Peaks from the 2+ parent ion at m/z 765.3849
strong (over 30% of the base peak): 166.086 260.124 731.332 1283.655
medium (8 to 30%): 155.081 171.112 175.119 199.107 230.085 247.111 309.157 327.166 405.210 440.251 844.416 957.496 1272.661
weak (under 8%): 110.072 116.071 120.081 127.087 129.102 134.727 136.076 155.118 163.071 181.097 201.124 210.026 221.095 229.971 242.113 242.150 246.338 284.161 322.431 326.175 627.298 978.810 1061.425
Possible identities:
* VM(+15.99)PTQLIPNDTER - confident, 99%
Calculated monoisotopic mass: 1528.7555 Da
Precursor error: -0.2 ppm
Residues whose order the peaks leave open: V1-M2, P3-Q5, P8-D10, T11-E12
Peak annotations:
- y1, 175.119
- y3, 405.210
- y6, 731.332
- y7, 844.416
- y8, 957.496
- y11, 1283.655
- b2, 247.111
- internal PTQ-H2O, 309.157
- internal PTQ, 327.166
- internal PTQL, 440.251

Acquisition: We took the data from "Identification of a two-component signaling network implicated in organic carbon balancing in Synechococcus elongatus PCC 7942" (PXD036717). The analysed material came from Synechococcus elongatus PCC 7942 = FACHB-805. The sample: strain: PCC 7942; material: cells; genotype: sucrose export strain (CscB-SPS); extract: streptavidin-enriched biotinylated proteins; comparison: ManS-APEX2 bait versus parent strain without fusion. Digestion was done with trypsin. The instrument used was Q Exactive. The peak lists were processed by MaxQuant, which moves fragments of known charge to their 1+ m/z.